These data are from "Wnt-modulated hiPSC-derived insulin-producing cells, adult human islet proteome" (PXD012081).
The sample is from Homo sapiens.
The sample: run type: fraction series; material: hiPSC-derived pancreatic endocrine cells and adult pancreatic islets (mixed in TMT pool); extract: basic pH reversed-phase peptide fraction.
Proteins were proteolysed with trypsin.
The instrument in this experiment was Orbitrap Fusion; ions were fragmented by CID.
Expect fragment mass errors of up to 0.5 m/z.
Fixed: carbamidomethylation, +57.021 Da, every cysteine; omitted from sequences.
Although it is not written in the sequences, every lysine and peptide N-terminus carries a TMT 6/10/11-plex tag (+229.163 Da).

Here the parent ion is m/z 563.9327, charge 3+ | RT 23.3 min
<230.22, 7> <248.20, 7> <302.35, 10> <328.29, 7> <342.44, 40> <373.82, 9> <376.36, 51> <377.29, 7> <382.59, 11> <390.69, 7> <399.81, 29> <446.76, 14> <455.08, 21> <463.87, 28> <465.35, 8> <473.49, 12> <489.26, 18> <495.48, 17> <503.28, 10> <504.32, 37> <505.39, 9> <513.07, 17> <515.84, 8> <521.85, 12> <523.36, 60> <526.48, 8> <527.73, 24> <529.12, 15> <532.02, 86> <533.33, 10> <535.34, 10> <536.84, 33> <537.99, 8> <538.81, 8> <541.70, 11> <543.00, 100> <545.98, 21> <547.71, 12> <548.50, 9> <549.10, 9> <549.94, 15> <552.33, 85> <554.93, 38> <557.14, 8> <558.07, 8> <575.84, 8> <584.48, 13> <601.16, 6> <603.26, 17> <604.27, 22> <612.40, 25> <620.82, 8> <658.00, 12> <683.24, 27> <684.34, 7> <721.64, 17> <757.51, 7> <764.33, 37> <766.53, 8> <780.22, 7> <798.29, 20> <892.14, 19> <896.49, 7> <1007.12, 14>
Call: LCTCQDCM[+15.9949]K
Match confidence: 99%
Modifications: oxidation on M8
Mass error: +0.2 ppm
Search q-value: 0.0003
Measured neutral mass: 1688.776 Da
Order not fixed by the main ion series: L1-C2
Matched peaks: 342.44 (y3^2+), 373.82 (b4-H2O^2+), 376.36 (y1), 377.29 (y1 13C), 382.59 (b4^2+), 390.69 (y4-H2O^2+), 399.81 (y4^2+), 446.76 (b5^2+), 463.87 (y5^2+), 503.28 (b2), 504.32 (b6^2+), 523.36 (y2), 558.07 (precursor-H2O^3+), 584.48 (b7^2+), 604.27 (b3), 658.00 (b8^2+), 683.24 (y3), 684.34 (y3 13C), 764.33 (b4), 798.29 (y4)